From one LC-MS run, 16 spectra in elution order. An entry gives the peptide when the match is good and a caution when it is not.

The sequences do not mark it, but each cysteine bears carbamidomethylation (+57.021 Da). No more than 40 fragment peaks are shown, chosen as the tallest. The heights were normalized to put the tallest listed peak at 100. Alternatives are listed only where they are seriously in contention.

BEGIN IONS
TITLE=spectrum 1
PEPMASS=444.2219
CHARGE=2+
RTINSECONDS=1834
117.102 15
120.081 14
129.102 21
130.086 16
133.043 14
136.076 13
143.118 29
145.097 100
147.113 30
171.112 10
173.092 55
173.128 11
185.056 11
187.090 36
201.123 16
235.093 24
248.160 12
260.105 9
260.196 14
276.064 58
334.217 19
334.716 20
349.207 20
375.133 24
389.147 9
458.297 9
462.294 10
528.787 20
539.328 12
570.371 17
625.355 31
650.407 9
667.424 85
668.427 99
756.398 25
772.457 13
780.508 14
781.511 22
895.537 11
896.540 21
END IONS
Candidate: MMYLTTK - very high
Annotation:
| m/z | ion |
|---|---|
| 147.11 | y(1) |
| 248.16 | y(2) |
| 349.21 | y(3) |
| 462.29 | y(4) |
| 625.36 | y(5) |
| 756.40 | y(6) |
| 129.10 | y(1)-H2O |
| 130.09 | y(1)-NH3 |
| 235.09 | a(2) |
| 136.08 | immonium Y |
Probable second peptide in the scan: TAVCDIPPRGLK (3+, m/z 442.91): b(2) 173.09, y(2) 260.20, y(5) 570.37, y(6) 667.42, y(7) 780.51, y(8) 895.54

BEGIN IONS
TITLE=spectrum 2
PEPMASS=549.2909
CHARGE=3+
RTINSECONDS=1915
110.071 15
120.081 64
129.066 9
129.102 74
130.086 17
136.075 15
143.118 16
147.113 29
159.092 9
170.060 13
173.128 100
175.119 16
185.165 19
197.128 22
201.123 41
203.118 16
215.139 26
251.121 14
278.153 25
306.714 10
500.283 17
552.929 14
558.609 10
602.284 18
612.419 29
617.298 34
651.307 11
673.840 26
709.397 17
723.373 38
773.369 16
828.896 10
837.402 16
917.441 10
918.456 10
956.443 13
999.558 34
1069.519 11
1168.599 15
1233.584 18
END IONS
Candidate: TVVIGEQEQRIDMK - high
Annotation:
| m/z | ion |
|---|---|
| 147.11 | y(1) |
| 278.15 | y(2) |
| 1233.58 | y(10) |
| 617.30 | y(10)(2+) |
| 673.84 | y(11)(2+) |
| 723.37 | y(12)(2+) |
| 201.12 | b(2) |
| 129.10 | y(1)-H2O |
| 130.09 | y(1)-NH3 |
| 173.13 | a(2) |

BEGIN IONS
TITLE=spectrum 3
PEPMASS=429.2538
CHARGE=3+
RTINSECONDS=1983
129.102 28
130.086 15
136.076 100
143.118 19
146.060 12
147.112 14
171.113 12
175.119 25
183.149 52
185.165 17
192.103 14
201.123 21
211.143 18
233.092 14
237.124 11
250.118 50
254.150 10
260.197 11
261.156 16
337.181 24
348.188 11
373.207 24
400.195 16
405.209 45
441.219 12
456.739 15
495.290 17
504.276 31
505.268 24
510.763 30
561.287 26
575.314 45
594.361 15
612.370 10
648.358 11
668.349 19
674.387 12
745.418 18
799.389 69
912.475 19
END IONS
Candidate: VLQATVVAVGSGGK - very high
Annotation:
| m/z | ion |
|---|---|
| 147.11 | y(1) |
| 261.16 | y(3) |
| 348.19 | y(4) |
| 405.21 | y(5) |
| 504.28 | y(6) |
| 575.31 | y(7) |
| 674.39 | y(8) |
| 612.37 | b(6) |
| 129.10 | y(1)-H2O |
| 130.09 | y(1)-NH3 |
| 495.29 | b(5)-H2O |
| 594.36 | b(6)-H2O |
| 185.17 | a(2) |
Probable second peptide in the scan: NYPIMNLHER (3+, m/z 429.55): y(1) 175.12, y(3) 441.22, y(5) 668.35, y(6) 799.39, y(7) 912.48

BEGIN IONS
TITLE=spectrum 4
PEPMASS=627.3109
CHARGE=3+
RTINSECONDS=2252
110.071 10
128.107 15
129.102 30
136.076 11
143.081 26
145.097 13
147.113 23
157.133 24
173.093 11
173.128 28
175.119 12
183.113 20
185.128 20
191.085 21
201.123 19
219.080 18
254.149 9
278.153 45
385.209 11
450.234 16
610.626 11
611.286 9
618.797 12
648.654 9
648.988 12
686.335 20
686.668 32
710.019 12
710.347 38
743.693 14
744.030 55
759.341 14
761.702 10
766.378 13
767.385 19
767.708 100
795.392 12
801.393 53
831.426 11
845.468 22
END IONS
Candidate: SMIQAITSKQEEMQQK - low
Annotation:
| m/z | ion |
|---|---|
| 147.11 | y(1) |
| 618.80 | y(10)(2+) |
| 831.43 | y(14)(2+) |
| 219.08 | b(2) |
| 129.10 | y(1)-H2O |
| 766.38 | y(13)-NH3(2+) |
| 191.09 | a(2) |

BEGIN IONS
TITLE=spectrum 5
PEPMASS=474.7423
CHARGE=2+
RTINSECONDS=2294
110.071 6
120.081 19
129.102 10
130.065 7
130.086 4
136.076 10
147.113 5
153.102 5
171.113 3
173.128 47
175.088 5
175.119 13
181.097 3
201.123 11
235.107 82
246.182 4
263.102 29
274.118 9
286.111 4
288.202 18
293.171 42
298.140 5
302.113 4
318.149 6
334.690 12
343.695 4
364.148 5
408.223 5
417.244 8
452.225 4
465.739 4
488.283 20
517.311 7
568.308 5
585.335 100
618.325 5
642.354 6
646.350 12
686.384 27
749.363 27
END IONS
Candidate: DFTPAELR - very high
Annotation:
| m/z | ion |
|---|---|
| 175.12 | y(1) |
| 288.20 | y(2) |
| 417.24 | y(3) |
| 488.28 | y(4) |
| 585.34 | y(5) |
| 293.17 | y(5)(2+) |
| 686.38 | y(6) |
| 343.70 | y(6)(2+) |
| 263.10 | b(2) |
| 364.15 | b(3) |
| 568.31 | y(5)-NH3 |
| 334.69 | y(6)-H2O(2+) |
| 408.22 | y(7)-H2O(2+) |
| 235.11 | a(2) |
| 465.74 | parent-H2O(2+) |
| 298.14 | int. PAE |
| 120.08 | immonium F |

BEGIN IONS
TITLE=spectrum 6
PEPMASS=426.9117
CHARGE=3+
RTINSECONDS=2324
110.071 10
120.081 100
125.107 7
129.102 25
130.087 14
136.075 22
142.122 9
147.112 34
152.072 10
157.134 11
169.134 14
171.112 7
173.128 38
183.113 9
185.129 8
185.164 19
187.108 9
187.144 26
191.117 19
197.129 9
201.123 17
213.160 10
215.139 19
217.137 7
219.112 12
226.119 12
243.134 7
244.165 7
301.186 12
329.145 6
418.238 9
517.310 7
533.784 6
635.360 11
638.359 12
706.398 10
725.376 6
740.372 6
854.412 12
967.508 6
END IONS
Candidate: LVVLECYVRK - very high
Annotation:
| m/z | ion |
|---|---|
| 147.11 | y(1) |
| 725.38 | y(5) |
| 854.41 | y(6) |
| 967.51 | y(7) |
| 533.78 | y(8)(2+) |
| 213.16 | b(2) |
| 129.10 | y(1)-H2O |
| 130.09 | y(1)-NH3 |
| 185.16 | a(2) |
| 136.08 | immonium Y |

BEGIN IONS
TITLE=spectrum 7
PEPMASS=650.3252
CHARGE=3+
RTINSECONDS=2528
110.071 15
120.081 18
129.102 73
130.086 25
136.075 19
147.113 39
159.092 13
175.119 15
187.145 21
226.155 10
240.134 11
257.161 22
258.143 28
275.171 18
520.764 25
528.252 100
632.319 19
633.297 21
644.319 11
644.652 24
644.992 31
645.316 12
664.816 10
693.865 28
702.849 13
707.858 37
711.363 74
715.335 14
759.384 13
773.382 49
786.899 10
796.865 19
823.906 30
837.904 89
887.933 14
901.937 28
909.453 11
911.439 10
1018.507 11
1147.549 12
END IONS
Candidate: NRAADLRQDFNLMEQK - high
Annotation:
| m/z | ion |
|---|---|
| 147.11 | y(1) |
| 275.17 | y(2) |
| 909.45 | y(7) |
| 711.36 | y(11)(2+) |
| 528.25 | b(5) |
| 520.76 | b(9)(2+) |
| 707.86 | b(12)(2+) |
| 773.38 | b(13)(2+) |
| 837.90 | b(14)(2+) |
| 901.94 | b(15)(2+) |
| 129.10 | y(1)-H2O |
| 130.09 | y(1)-NH3 |
| 257.16 | y(2)-H2O |
| 258.14 | y(2)-NH3 |
| 702.85 | y(11)-NH3(2+) |
| 644.32 | parent-H2O(3+) |
| 644.65 | parent-NH3(3+) |
| 120.08 | immonium F |
| 644.99 | parent-NH3(3+) M+1 |

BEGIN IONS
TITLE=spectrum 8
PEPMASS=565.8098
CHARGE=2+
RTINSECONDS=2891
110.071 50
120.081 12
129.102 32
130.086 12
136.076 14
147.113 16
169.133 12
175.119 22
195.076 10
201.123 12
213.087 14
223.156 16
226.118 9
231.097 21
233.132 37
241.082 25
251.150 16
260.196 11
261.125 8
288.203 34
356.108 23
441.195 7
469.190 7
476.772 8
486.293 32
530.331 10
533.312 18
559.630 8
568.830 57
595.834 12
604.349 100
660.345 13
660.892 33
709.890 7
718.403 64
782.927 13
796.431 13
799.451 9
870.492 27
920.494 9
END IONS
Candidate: M(+15.99)IAEAIPELK - very high
Annotation:
| m/z | ion |
|---|---|
| 147.11 | y(1) |
| 260.20 | y(2) |
| 486.29 | y(4) |
| 799.45 | y(7) |
| 870.49 | y(8) |
| 261.13 | b(2) |
| 129.10 | y(1)-H2O |
| 130.09 | y(1)-NH3 |
| 233.13 | a(2) |

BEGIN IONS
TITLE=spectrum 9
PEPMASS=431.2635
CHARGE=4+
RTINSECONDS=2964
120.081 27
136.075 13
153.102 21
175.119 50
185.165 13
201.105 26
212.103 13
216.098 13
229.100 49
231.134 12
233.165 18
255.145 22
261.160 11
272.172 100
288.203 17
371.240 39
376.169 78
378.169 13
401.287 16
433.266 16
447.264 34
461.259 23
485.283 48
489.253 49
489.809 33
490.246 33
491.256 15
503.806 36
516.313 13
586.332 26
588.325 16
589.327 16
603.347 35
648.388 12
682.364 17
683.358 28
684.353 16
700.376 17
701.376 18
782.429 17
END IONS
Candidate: ERVSKPPVIISDLIR - very high
Annotation:
| m/z | ion |
|---|---|
| 175.12 | y(1) |
| 288.20 | y(2) |
| 401.29 | y(3) |
| 516.31 | y(4) |
| 603.35 | y(5) |
| 447.26 | b(8)(2+) |
| 503.81 | b(9)(2+) |
Probable second peptide in the scan: PMFIVNTNVPR (3+, m/z 429.90): b(2) 229.10, y(2) 272.17, y(3) 371.24, b(3) 376.17, y(4) 485.28, b(4) 489.25, y(5) 586.33, b(5) 588.33, y(6) 700.38

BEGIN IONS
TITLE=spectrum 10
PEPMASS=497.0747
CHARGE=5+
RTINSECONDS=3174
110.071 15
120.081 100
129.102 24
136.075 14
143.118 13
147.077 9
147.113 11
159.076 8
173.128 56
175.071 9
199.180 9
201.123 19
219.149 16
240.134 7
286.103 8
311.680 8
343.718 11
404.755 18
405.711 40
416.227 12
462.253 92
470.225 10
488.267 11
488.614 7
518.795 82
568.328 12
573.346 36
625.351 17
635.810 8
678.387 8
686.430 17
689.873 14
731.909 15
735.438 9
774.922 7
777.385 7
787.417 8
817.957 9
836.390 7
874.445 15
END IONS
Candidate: ISGETIFVTAPHEATAGIIGVNRK - high
Annotation:
| m/z | ion |
|---|---|
| 147.11 | y(1) |
| 573.35 | y(5) |
| 686.43 | y(6) |
| 343.72 | y(6)(2+) |
| 731.91 | y(14)(2+) |
| 817.96 | y(16)(2+) |
| 201.12 | b(2) |
| 129.10 | y(1)-H2O |
| 240.13 | b(3)-H2O |
| 470.23 | b(5)-H2O |
| 173.13 | a(2) |
| 110.07 | immonium H |
| 120.08 | immonium F |

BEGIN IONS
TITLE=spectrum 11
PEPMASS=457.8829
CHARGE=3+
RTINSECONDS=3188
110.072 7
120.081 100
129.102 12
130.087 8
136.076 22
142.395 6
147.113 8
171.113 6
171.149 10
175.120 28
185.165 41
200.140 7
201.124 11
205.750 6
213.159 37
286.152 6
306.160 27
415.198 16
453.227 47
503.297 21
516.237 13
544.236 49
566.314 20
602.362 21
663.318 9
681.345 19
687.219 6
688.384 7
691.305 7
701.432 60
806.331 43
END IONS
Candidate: REEEFDLFMR - very high
Annotation:
| m/z | ion |
|---|---|
| 175.12 | y(1) |
| 306.16 | y(2) |
| 453.23 | y(3) |
| 566.31 | y(4) |
| 681.35 | y(5) |
| 286.15 | b(2) |
| 415.20 | b(3) |
| 544.24 | b(4) |
| 691.31 | b(5) |
| 806.33 | b(6) |
| 120.08 | immonium F |

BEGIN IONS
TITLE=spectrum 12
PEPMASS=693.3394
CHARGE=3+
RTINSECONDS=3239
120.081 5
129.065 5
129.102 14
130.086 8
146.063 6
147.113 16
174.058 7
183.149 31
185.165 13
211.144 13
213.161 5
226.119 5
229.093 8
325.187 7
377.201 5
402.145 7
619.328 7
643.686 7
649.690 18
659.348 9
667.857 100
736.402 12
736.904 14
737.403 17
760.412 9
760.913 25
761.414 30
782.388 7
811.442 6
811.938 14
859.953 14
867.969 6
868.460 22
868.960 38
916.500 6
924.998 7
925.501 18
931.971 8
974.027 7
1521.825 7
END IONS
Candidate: (+42.01)-MNNLNDPPNWNIRPNAR - high
Annotation:
| m/z | ion |
|---|---|
| 619.33 | y(10)(2+) |
| 667.86 | y(11)(2+) |
| 782.39 | y(13)(2+) |
| 174.06 | b(1) |
| 402.15 | b(3) |
| 659.35 | y(11)-NH3(2+) |
| 146.06 | a(1) |

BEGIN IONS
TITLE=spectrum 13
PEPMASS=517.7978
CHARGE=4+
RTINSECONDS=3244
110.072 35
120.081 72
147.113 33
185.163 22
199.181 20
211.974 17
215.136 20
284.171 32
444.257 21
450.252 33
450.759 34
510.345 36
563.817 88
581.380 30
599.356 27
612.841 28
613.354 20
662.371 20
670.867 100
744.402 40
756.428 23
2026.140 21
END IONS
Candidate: RVTSIADRLNVDFALIHK - very high
Annotation:
| m/z | ion |
|---|---|
| 147.11 | y(1) |
| 284.17 | y(2) |
| 510.35 | y(4) |
| 581.38 | y(5) |
| 756.43 | y(13)(2+) |
| 444.26 | b(4) |
| 450.25 | b(8)(2+) |
| 563.82 | b(10)(2+) |
| 613.35 | b(11)(2+) |
| 670.87 | b(12)(2+) |
| 744.40 | b(13)(2+) |
| 120.08 | b(2)-NH3(2+) |
| 110.07 | immonium H |

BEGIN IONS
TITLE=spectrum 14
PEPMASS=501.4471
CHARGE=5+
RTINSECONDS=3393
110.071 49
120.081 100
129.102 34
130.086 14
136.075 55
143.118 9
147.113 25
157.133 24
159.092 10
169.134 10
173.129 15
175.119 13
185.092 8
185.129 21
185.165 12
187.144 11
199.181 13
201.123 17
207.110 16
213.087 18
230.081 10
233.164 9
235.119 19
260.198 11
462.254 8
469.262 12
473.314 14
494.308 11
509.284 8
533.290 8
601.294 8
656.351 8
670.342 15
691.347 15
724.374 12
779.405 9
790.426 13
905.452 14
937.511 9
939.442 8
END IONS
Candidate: LAYMPHTFFIGDHANM(+15.99)FPHLK - low; LAYM(+15.99)PHTFFIGDHANMFPHLK - very low
Same sequence; the site is what is uncertain.
Annotation (first sequence):
| m/z | ion |
|---|---|
| 147.11 | y(1) |
| 260.20 | y(2) |
| 494.31 | y(4) |
| 185.13 | b(2) |
| 129.10 | y(1)-H2O |
| 130.09 | y(1)-NH3 |
| 157.13 | a(2) |
| 235.12 | int. PH |
| 110.07 | immonium H |
| 120.08 | immonium F |
| 136.08 | immonium Y |

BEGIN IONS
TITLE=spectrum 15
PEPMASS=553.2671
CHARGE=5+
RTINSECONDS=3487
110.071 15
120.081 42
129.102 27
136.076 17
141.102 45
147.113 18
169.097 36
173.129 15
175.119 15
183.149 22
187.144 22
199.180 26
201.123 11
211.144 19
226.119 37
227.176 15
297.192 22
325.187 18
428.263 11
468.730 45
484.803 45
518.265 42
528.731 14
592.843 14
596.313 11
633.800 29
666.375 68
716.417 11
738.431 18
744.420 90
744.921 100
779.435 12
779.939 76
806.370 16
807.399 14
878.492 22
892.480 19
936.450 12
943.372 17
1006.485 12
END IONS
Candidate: DGRDHIIEVVGSSMPLIGDHQDEDK - high
Annotation:
| m/z | ion |
|---|---|
| 147.11 | y(1) |
| 943.37 | y(8) |
| 528.73 | y(9)(2+) |
| 633.80 | y(11)(2+) |
| 807.40 | b(7) |
| 936.45 | b(8) |
| 468.73 | b(8)(2+) |
| 518.27 | b(9)(2+) |
| 596.31 | b(11)(2+) |
| 129.10 | y(1)-H2O |
| 110.07 | immonium H |

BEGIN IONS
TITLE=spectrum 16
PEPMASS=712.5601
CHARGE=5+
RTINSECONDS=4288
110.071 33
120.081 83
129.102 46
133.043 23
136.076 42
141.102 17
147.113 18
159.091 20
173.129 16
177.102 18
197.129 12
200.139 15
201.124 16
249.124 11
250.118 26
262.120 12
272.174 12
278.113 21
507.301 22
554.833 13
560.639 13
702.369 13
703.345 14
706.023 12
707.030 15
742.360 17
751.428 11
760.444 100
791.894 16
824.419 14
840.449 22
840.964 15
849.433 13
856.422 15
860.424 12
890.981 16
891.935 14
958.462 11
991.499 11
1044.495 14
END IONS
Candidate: NYEFMWNPHLGYILTCPSNLGTGLRAGVHIK - low
Annotation:
| m/z | ion |
|---|---|
| 147.11 | y(1) |
| 554.83 | y(11)(2+) |
| 760.44 | y(15)(2+) |
| 507.30 | y(15)(3+) |
| 840.45 | y(16)(2+) |
| 560.64 | y(16)(3+) |
| 890.98 | y(17)(2+) |
| 278.11 | b(2) |
| 129.10 | y(1)-H2O |
| 751.43 | y(15)-H2O(2+) |
| 250.12 | a(2) |
| 110.07 | immonium H |
| 120.08 | immonium F |
| 133.04 | immonium C(cam) |
| 136.08 | immonium Y |
| 159.09 | immonium W |

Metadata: The study covers Homo sapiens and Mus musculus. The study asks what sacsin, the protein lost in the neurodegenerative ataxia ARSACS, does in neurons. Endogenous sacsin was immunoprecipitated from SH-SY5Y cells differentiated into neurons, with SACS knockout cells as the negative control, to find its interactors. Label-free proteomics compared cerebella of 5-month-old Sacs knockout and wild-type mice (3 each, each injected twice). Sample details: strain: C57BL/6; material: cerebellum; genotype: Sacs knockout; extract: whole tissue lysate (8 M urea); method: Orbitrap Exploris 480. Cleavage enzyme: trypsin. Spectra were acquired by HCD fragmentation.